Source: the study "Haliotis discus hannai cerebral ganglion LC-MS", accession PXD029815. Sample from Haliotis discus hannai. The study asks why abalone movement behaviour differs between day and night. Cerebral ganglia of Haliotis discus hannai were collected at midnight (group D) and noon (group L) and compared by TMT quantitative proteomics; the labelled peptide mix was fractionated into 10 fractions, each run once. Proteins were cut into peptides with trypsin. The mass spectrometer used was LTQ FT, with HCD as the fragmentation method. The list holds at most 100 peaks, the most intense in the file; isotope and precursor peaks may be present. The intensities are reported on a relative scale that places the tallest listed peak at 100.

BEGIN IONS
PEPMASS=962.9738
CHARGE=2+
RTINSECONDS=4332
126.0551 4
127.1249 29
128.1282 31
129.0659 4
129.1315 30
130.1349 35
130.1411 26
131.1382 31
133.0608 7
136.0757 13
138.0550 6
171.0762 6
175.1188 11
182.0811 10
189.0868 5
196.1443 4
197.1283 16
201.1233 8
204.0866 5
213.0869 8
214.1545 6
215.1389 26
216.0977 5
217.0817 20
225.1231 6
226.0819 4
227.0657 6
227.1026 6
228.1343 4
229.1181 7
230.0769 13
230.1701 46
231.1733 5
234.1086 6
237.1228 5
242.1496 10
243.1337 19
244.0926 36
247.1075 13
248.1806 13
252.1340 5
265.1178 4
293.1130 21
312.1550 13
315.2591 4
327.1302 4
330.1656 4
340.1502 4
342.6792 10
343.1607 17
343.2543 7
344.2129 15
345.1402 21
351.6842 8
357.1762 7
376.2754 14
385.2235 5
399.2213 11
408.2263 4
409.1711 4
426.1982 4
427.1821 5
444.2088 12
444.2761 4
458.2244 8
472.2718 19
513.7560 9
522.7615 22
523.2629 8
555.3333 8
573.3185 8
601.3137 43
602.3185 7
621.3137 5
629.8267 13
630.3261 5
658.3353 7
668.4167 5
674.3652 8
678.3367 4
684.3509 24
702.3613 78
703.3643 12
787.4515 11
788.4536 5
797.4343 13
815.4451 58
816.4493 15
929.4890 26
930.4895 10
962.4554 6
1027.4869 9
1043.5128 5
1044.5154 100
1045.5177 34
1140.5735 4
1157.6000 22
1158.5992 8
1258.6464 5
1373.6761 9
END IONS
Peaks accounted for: 1044.5154 b7, 702.3613 b4, 815.4451 b5, 230.1701 cleaved tag, 601.3137 b3, 244.0926 int. DQ, 130.1349 reporter, 1045.5177 b7 M+1, 128.1282 reporter, 131.1382 reporter, 129.1315 reporter, 127.1249 reporter, 130.1411 reporter, 929.4890 b6, 215.1389 int. TI, 684.3509 b4-H2O, 1157.6000 b8, 345.1402 int. TDQ, 293.1130 y2-H2O, 217.0817 int. TD, 243.1337 int. LE, 472.2718 b2, 343.1607 int. IND, 197.1283 int. TI-H2O, 344.2129 b1, 816.4493 b5 M+1, 312.1550 int. DLT-H2O, 136.0757 immonium Y, 230.0769 int. ND, 797.4343 b5-H2O, 444.2088 int. TIND, 703.3643 b4 M+1, 787.4515 a5, 930.4895 b6 M+1, 182.0811 y1, 242.1496 int. QL, 1373.6761 b10, 1027.4869 b7-NH3, 201.1233 int. DL-CO, 573.3185 a3, 1158.5992 b8 M+1, 458.2244 int. ETIN, 674.3652 a4, 357.1762 int. DQL, 229.1181 int. DL, 602.3185 b3 M+1, 225.1231 int. LE-H2O, 214.1545 int. QL-CO, 216.0977 int. DQ-CO, 1258.6464 b9, 189.0868 int. TD-CO, 231.1733 cleaved tag M+1, 788.4536 a5 M+1, 228.1343 int. IN, 330.1656 int. DLT, 327.1302 int. TDQ-H2O, 1140.5735 b8-NH3, 444.2761 a2
Best candidate: [TMT6plex]-NQETINDLTDQLEY
Assignment confidence: 99%
Competing matches: none
Modifications: a TMT 6/10/11-plex tag on the N-terminus; Elemental formula: C79[13C]4H130N19[15N]O32; Error: +3.4 ppm; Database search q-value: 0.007; Protein: Paramyosin (A0A286QYA2); Protein positions: 118-131; Stretches of unproven order: Q11-E13